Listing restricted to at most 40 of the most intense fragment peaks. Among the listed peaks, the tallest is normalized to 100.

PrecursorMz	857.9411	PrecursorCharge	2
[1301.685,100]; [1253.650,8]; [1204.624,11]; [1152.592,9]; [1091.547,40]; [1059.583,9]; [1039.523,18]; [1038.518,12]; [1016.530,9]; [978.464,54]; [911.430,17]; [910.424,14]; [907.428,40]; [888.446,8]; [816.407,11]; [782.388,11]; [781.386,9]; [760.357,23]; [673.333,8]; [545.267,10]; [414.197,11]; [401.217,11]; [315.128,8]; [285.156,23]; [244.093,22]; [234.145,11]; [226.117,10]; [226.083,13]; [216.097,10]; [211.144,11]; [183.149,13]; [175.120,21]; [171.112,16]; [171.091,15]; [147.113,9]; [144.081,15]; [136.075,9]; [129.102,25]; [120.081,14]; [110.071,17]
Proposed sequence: WNNQLNSLNQAVVSK
How sure: about even, 60%
Lower-ranked matches: nothing close
Measured neutral mass: 1713.868 Da
Labelled peaks:
[1301.685,100] ?; [1253.650,8] ?; [1204.624,11] ?; [1152.592,9] ?; [1091.547,40] ?; [1059.583,9] y10; [1039.523,18] ?; [1038.518,12] ?; [1016.530,9] ?; [978.464,54] ?; [911.430,17] ?; [910.424,14] ?; [907.428,40] ?; [888.446,8] ?; [816.407,11] ?; [782.388,11] ?; [781.386,9] ?; [760.357,23] ?; [673.333,8] ?; [545.267,10] ?; [414.197,11] ?; [401.217,11] ?; [315.128,8] ?; [285.156,23] ?; [244.093,22] ?; [234.145,11] y2; [226.117,10] ?; [226.083,13] ?; [216.097,10] ?; [211.144,11] ?; [183.149,13] ?; [175.120,21] ?; [171.112,16] ?; [171.091,15] ?; [147.113,9] y1; [144.081,15] ?; [136.075,9] ?; [129.102,25] y1-H2O; [120.081,14] ?; [110.071,17] ?

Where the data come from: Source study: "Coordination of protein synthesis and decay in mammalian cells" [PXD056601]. The sample was prepared from Mus musculus. The study asks how changes in global protein synthesis rates alter protein degradation and dilution rates in mammalian cells. It combines live-cell imaging and modelling with label-free proteomics of mouse fibroblasts (NIH/3T3) and mouse embryonic stem cells (CGR8) treated with cycloheximide or DMSO vehicle. The sample was digested using trypsin. The peptide ions were fragmented by HCD; the mass spectrometer was Orbitrap Exploris 480.